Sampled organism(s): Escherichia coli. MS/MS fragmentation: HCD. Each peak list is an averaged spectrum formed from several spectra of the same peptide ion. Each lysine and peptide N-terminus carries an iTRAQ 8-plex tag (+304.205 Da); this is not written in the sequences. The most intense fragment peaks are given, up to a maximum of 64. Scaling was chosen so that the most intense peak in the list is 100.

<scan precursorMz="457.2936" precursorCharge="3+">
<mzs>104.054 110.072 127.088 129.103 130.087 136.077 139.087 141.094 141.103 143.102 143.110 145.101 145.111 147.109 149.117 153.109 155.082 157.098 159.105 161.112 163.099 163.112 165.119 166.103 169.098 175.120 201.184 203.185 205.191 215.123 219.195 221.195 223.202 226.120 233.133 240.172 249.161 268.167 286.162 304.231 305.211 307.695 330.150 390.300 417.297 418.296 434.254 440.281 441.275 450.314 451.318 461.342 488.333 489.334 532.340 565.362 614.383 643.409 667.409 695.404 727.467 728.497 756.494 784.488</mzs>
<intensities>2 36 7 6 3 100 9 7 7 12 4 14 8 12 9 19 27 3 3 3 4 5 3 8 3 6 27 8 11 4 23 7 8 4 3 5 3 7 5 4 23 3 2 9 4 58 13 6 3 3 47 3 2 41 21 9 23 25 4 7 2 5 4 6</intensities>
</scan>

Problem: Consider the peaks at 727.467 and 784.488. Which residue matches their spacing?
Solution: A gap of 57.021 fits glycine (G), residue mass 57.021.

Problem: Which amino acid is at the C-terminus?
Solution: Lysine, K.

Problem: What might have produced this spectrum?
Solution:
- IAPGLYK | 99%

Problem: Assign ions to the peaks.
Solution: 451.318 y1; 614.383 y2; 307.695 y2²⁺; 727.467 y3; 784.488 y4; 441.275 y5²⁺; 418.296 b1; 489.334 b2; 643.409 b4; 756.494 b5; 390.300 a1; 461.342 a2; 728.497 a5; 127.088 PG-CO internal; 141.103 AP-CO internal; 155.082 PG internal; 169.098 AP internal; 226.120 APG internal; 268.167 PGL internal; 136.077 imm. Y; 305.211 tag ion

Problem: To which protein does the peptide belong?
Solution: Pantothenate synthetase (panC, P31663), residues 200 to 206.

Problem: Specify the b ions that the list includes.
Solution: b1, b2, b4 and b5.

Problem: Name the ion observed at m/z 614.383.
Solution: It is y2 at m/z 614.383: the last 2 residues (YK), charge 1+.